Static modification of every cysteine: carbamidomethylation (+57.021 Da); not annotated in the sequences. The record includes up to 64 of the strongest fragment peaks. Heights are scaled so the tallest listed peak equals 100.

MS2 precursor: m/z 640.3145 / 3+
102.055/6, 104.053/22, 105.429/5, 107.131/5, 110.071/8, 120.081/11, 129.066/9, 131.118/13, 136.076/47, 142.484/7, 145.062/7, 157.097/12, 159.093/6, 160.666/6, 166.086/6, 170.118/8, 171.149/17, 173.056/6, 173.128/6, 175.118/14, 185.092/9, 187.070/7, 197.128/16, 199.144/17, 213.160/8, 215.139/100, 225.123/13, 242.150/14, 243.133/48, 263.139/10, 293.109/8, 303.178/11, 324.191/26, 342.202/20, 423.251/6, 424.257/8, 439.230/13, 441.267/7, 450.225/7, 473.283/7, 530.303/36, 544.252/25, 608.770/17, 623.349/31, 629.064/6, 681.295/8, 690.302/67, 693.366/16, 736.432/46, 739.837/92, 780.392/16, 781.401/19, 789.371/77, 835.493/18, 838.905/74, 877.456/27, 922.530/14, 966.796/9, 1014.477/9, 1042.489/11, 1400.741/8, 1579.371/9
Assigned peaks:
175.118 y1
303.178 y3
473.283 y5
530.303 y6
693.366 y7
780.392 y8
877.456 y9
439.230 y9²⁺
608.770 y12²⁺
690.302 y13²⁺
739.837 y14²⁺
789.371 y15²⁺
838.905 y16²⁺
243.133 b2
342.202 b3
441.267 b4
1042.489 b9
681.295 y13-H2O²⁺
225.123 b2-H2O
324.191 b3-H2O
102.055 a1
215.139 a2
129.066 int(AG)
157.097 int(PS-CO)
171.149 int(VV-CO)
185.092 int(PS)
199.144 int(VV)
213.160 int(IV)
242.150 int(GLA)
263.139 int(VY)
104.053 immonium M
136.076 immonium Y
Peptide candidates:
  EIVVVYEGMPSYGGLAGR and a sodium ion in place of a proton (+21.982 Da), position not fixed by the fragments (confidence 0.90)

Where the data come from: Protein digestion was performed with trypsin. Setup: Q Exactive HF, HCD.